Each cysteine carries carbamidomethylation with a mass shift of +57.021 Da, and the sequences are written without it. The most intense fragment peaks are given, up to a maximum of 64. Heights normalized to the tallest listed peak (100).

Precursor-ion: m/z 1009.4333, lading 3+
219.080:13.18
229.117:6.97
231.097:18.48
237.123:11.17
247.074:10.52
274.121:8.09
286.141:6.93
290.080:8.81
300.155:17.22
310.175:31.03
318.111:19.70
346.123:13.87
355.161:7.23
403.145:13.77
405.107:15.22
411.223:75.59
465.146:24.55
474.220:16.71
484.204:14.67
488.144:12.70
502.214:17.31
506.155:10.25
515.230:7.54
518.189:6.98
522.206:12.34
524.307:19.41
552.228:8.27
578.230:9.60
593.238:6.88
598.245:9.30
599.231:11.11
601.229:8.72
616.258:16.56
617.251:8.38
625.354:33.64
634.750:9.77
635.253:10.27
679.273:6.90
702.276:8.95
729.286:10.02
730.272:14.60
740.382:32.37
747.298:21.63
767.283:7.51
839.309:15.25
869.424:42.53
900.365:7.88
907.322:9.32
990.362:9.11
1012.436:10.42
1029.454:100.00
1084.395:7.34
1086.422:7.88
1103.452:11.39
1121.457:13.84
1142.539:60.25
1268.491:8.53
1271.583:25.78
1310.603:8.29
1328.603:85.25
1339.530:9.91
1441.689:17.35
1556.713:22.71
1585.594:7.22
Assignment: TEDGVNMCTLM(+15.99)AMDLGELCEDTITYK (low); or TEDGVNMCTLM(+15.99)AMDLGELCEDTLTYK (low)
Leucine and isoleucine cannot be told apart here.
Precursor neutral mass: 3025.278 Da
Ions assigned under the best match: 310.18 -> y2 | 411.22 -> y3 | 524.31 -> y4 | 625.35 -> y5 | 740.38 -> y6 | 869.42 -> y7 | 1029.45 -> y8 | 515.23 -> y8²⁺ | 1142.54 -> y9 | 1271.58 -> y10 | 1328.60 -> y11 | 1441.69 -> y12 | 1556.71 -> y13 | 231.10 -> b2 | 346.12 -> b3 | 403.15 -> b4 | 502.21 -> b5 | 616.26 -> b6 | 747.30 -> b7 | 907.32 -> b8 | 1121.46 -> b10 | 1268.49 -> b11 | 1339.53 -> b12 | 1585.59 -> b14 | 1012.44 -> y8-NH3 | 1310.60 -> y11-H2O | 484.20 -> b5-H2O | 598.25 -> b6-H2O | 599.23 -> b6-NH3 | 729.29 -> b7-H2O | 730.27 -> b7-NH3 | 990.36 -> b9-H2O | 1103.45 -> b10-H2O | 474.22 -> a5 | 219.08 -> M(+15.99)A internal | 229.12 -> DL internal | 247.07 -> MD internal | 274.12 -> LC internal | 286.14 -> DLG internal | 290.08 -> CE internal | 300.16 -> LGE internal | 318.11 -> AMD internal | 405.11 -> CED internal | 465.15 -> M(+15.99)AMD internal | 506.16 -> CEDT internal | 518.19 -> LCED internal | 522.21 -> CTLM(+15.99) internal

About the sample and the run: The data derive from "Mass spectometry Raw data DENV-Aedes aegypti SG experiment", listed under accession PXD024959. Species listed for the study: Aedes aegypti and Dengue virus. Proteins were digested with trypsin.